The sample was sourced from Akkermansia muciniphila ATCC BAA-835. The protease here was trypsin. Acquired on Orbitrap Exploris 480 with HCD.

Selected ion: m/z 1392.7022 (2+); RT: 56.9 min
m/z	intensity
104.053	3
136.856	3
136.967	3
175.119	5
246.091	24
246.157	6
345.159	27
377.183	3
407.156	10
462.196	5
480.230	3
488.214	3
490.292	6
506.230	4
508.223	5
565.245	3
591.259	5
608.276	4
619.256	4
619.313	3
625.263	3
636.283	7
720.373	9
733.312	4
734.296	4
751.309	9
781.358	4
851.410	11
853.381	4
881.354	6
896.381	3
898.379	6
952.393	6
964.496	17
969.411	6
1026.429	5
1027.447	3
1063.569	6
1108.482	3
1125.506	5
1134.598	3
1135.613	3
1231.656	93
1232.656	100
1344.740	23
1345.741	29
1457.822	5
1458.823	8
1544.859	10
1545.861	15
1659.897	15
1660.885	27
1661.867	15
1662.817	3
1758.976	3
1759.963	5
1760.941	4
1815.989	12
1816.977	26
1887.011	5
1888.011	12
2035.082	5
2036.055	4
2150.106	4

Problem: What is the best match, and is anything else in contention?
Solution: MNVYGADFAGVDSLLPAVLMTEMIAR, 99%

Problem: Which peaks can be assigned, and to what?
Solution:
- 104.053: M immonium
- 175.119: y1
- 246.091: b2
- 246.157: y2
- 345.159: b3
- 377.183: int. NVY
- 407.156: int. YGAD
- 480.230: a4
- 508.223: b4
- 565.245: b5
- 619.256: b6-17
- 636.283: b6
- 720.373: y6
- 751.309: b7
- 851.410: y7
- 881.354: b8-17
- 898.379: b8
- 952.393: b9-17
- 964.496: y8
- 969.411: b9
- 1026.429: b10
- 1063.569: y9
- 1108.482: b11-17
- 1125.506: b11
- 1134.598: y10
- 1231.656: y11
- 1232.656: y11 M+1
- 1344.740: y12
- 1345.741: y12 M+1
- 1457.822: y13
- 1458.823: y13 M+1
- 1544.859: y14
- 1545.861: y14 M+1
- 1659.897: y15
- 1815.989: y17
- 1816.977: y17 M+1
- 1887.011: y18

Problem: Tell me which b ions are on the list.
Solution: b2, b3, b4, b5, b6, b7, b8, b9, b10 and b11.

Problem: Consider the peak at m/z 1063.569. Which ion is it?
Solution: m/z 1063.569 corresponds to y9, i.e. the last 9 residues (VLMTEMIAR), charge 1+.

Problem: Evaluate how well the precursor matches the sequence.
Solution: A theoretical m/z of 1392.6921 puts the error at +7.3 ppm.